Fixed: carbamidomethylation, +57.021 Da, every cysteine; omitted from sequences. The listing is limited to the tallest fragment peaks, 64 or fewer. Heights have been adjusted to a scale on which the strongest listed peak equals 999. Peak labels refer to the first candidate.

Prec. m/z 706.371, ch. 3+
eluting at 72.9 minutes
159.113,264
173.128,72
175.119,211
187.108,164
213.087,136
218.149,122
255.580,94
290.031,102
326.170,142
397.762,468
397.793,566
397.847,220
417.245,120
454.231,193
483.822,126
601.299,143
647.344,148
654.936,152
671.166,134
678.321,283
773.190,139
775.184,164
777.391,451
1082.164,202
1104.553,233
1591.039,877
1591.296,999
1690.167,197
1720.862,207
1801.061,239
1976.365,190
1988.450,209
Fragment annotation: y2 +AK 218.15, y4 +AQ 417.25, y6 +TC 678.32, y7 +V 777.39, y11 1104.55, b2 +SV 187.11, a2 159.11, int. PDL 326.17, int. PDLQ 454.23
Sequences that fit:
- SVFPDLQIIGGNVVTCAQAK (0.90)
PTMs: only the fixed ones
Molecular formula: C93H153N25O29S
Theoretical neutral mass: 2116.0987 Da
Explained intensity: 25%
Protein: Inosine-5'-monophosphate dehydrogenase (G4V9I5)
Neutral mass: 2116.091 Da
Residues the ladder does not order: S1-V2, F3-I9, G10-V13, T15-C16, A17-Q18, A19-K20

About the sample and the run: The material is from Schistosoma mansoni. Recorded for this sample: material: esophageal fragment of adult worm; time: adult, 45 days after mouse infection. Enzyme used for proteolysis: trypsin. Tandem mass spectra were obtained on Q Exactive HF.